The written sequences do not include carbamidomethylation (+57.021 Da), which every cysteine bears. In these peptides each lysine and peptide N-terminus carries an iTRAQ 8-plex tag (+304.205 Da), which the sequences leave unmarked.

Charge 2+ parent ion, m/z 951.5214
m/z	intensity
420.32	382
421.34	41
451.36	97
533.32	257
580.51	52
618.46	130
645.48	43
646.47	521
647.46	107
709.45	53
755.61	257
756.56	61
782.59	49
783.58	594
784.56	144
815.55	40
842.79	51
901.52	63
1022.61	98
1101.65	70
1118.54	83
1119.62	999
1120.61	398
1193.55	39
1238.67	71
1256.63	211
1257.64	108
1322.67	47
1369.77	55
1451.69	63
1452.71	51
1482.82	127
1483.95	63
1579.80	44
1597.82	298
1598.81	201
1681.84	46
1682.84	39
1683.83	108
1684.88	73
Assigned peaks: y1 +K (451.36), y2 +E (580.51), y3 +E (709.45), y6 +SPE (1022.61), y7 +P (1119.62), y8 +H (1256.63), y9 +L (1369.77), y10 +L (1482.82), b1 +D (420.32), b2 +L (533.32), b3 +L (646.47), b4 +H (783.58), b8 (1193.55), b9 +E (1322.67), b10 +E (1451.69), y7-H2O (1101.65), y8-H2O (1238.67), a3 (618.46), a4 (755.61), b1 13C (421.34), b3 13C (647.46), b4 13C (784.56), y7 13C (1120.61), y8 13C (1257.64), b10 13C (1452.71), y10 13C (1483.95)
Possible sequences:
#1 DLLHPSPEEEK	0.99
Modified residues: only the fixed ones
Monoisotopic mass: 1901.0356 Da
Precursor error: -3.8 ppm
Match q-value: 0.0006

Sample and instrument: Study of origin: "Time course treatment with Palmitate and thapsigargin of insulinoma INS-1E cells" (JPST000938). The sample analysed here came from Rattus rattus. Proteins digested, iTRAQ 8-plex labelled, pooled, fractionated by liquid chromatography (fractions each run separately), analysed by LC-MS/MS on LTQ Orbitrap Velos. The sample: material: INS-1E insulinoma cells; strain: INS-1E. Enzyme: trypsin. Instrument: LTQ Orbitrap Velos (fragmentation by CID). The fragment scans are low resolution (about ±0.5 m/z).